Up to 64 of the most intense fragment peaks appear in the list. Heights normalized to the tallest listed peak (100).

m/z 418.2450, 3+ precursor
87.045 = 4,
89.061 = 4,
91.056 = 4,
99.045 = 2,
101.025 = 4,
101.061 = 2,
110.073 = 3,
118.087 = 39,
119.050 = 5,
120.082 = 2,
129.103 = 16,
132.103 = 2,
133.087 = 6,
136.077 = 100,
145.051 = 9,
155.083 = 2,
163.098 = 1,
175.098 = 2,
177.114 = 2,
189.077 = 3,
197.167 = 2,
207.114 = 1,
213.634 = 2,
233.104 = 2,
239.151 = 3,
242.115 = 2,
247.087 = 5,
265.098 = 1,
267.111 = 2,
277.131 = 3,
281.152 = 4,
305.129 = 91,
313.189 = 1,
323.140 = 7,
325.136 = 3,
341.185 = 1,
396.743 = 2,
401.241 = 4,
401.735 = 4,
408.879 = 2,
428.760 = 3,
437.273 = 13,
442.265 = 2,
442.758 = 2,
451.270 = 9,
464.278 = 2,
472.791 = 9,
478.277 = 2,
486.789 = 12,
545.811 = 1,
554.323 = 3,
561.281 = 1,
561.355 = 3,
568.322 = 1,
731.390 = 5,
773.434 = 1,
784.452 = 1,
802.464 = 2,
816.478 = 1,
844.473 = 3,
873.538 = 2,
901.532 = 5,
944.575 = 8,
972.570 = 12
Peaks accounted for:
- 118.09: y1 +V
- 281.15: y2 +Y
- 561.36: b4
- 802.46: b7 +PGS
- 401.74: b7²⁺
- 901.53: b8 +V
- 972.57: b9 +A
- 486.79: b9²⁺
- 568.32: b10²⁺ +Y
- 784.45: b7-H2O
- 442.27: b8-H2O²⁺
- 442.76: b8-NH3²⁺
- 478.28: b9-NH3²⁺
- 873.54: a8
- 944.58: a9
- 155.08: internal PG
- 242.12: internal PGS
- 341.19: internal PGSV
- 136.08: imm(Y)
Leading candidate: KLYRPGSVAYV
Match confidence: high, 99%
PTMs: none; Mass error: +12.4 ppm; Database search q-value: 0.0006; Protein: ATP-citrate synthase (ACLY, P53396); Position in protein: 650-660; Species: Homo sapiens; Neutral mass: 1251.713 Da

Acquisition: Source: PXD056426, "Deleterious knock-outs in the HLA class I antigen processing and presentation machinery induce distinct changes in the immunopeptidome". The sample material stems from Homo sapiens. Sample conditions: strain: HAP1; material: cultured cells; extract: HLA class I immunopeptides (W6/32 immunoprecipitation). Keep in mind that nobody digested this sample with a protease before measuring it. Recorded with HCD fragmentation (instrument: Q Exactive HF).